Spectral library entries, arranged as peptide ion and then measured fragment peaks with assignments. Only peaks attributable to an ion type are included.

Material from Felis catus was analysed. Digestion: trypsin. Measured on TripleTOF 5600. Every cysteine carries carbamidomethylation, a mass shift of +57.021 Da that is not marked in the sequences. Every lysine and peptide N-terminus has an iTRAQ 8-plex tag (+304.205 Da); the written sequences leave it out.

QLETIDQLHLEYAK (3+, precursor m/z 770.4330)
110.073	76	imm H
305.209	19	cleaved tag
433.268	69	b(1)
451.316	42	y(1)
522.351	44	y(2)
546.351	34	b(2)
675.392	50	b(3)
685.412	54	y(3)
758.424	19	b(4)-H2O
776.437	36	b(4)
814.458	70	y(4)
889.529	27	b(5)
927.548	19	y(5)
1004.550	61	b(6)
1005.561	15	b(6) iso1
1064.611	22	y(6)
1132.605	100	b(7)
1245.700	69	b(8)
1354.760	12	a(9)
1382.756	32	b(9)
1495.835	16	b(10)
1624.872	32	b(11)
2309.289	79	parent
Match probability: 99%

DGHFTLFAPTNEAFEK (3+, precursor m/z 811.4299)
110.071	46	imm H
305.210	35	cleaved tag
307.661	57	b(3)(2+)
420.237	71	b(1)
451.313	66	y(1)
488.264	29	b(6)(2+)
580.355	36	y(2)
586.325	86	a(3)
614.321	74	b(3)
727.429	36	y(3)
761.384	29	b(4)
844.419	100	b(5)-H2O
862.442	97	b(5)
957.520	44	b(6)-H2O
1122.591	38	b(7)
1193.649	29	b(8)
Match probability: 99%

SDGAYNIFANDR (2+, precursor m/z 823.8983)
136.076	51	imm Y
175.119	46	y(1)
290.146	100	y(2)
507.269	32	b(2)
635.325	12	b(4)
798.381	8	b(5)
912.433	16	b(6)
Match probability: 99%